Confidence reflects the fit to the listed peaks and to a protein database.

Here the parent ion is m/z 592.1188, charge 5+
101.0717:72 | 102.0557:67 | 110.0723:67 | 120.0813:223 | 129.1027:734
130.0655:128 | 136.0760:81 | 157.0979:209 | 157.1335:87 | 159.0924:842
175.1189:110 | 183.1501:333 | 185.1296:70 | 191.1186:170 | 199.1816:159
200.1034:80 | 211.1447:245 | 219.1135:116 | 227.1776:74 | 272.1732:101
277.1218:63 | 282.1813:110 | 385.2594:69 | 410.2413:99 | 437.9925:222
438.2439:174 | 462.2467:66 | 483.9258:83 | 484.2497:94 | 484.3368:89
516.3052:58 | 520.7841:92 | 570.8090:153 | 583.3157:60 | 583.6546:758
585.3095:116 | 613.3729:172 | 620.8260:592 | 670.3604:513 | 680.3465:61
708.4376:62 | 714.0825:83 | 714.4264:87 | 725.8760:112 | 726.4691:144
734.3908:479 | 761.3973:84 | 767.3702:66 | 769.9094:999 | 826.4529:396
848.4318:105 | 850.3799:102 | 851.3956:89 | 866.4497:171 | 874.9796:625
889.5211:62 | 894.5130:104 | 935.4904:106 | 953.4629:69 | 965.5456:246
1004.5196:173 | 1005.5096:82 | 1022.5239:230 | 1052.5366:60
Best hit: GVVSVHIDQSWPLAQVAEAHTALESRR (very likely, 90%)
Elemental formula: C129H206N40O40
Theoretical neutral mass: 2955.5315 Da
Error: +8.8 ppm
Bond coverage: 12 of 26
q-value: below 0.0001
Protein match: Quinone oxidoreductase (qor, Q727V0)
Residues: 290-316
Protein's organism: Nitratidesulfovibrio vulgaris
Identified fragments:
175.12: y1+
520.78: y9++
585.31: y10++
620.83: y11++
670.36: y12++
734.39: y13++
769.91: y14++
826.45: y15++
874.98: y16++
583.65: y16+++
157.10: b2+
935.49: b9+
1022.52: b10+
725.88: y13-NH3++
761.40: y14-NH3++
1004.52: b10-H2O+
1005.51: b10-NH3+
129.10: a2+
157.13: internal LA-CO
183.15: internal PL-CO
185.13: internal LA
200.10: internal AQ
211.14: internal PL
282.18: internal PLA
410.24: internal PLAQ
101.07: imm Q
102.06: imm E
110.07: imm H
159.09: imm W

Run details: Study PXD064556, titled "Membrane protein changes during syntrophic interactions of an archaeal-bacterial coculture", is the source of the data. The study's record names Nitratidesulfovibrio vulgaris str. Hildenborough and Methanococcus maripaludis S2. The protein sample was treated with trypsin for digestion. The fragmentation method was HCD, and the measurements were made on Orbitrap Exploris 480.